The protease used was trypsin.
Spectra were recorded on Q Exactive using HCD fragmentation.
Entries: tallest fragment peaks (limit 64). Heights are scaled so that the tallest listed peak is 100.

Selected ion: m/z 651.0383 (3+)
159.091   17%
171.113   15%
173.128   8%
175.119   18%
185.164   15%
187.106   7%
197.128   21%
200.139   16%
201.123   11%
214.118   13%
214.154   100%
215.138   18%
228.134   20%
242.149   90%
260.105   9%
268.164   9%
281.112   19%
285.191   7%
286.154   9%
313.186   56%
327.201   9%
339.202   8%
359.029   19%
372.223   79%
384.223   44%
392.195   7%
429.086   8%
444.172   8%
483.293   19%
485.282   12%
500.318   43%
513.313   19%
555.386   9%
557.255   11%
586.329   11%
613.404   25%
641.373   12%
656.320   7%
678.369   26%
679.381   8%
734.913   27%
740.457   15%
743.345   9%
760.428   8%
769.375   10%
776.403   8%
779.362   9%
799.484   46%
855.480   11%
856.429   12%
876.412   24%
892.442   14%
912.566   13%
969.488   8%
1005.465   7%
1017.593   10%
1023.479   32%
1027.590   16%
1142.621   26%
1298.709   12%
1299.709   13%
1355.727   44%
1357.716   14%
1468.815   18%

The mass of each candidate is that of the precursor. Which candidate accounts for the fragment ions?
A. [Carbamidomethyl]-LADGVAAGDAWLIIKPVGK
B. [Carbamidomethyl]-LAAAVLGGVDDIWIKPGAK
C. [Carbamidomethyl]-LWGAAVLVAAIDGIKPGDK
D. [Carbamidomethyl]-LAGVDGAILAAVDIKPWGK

Answer B: [Carbamidomethyl]-LAAAVLGGVDDIWIKPGAK.

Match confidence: fairly high
Fragment annotation: 159.091 [Imm-W] | 171.113 [b1] | 200.139 [y2-H2O] | 201.123 [y2-NH3] | 214.118 [internal-AAA] | 214.154 [a2] | 228.134 [internal-LGG] | 242.149 [b2] | 285.191 [a3] | 313.186 [b3] | 327.201 [internal-VLGG] | 372.223 [y4] | 384.223 [b4] | 483.293 [b5] | 500.318 [y5] | 613.404 [y6] | 678.369 [y13²⁺] | 734.913 [y14²⁺] | 799.484 [y7] | 855.480 [y17²⁺] | 912.566 [y8] | 1027.590 [y9] | 1142.621 [y10] | 1298.709 [y12] | 1299.709 [y12 M+1] | 1355.727 [y13] | 1468.815 [y14]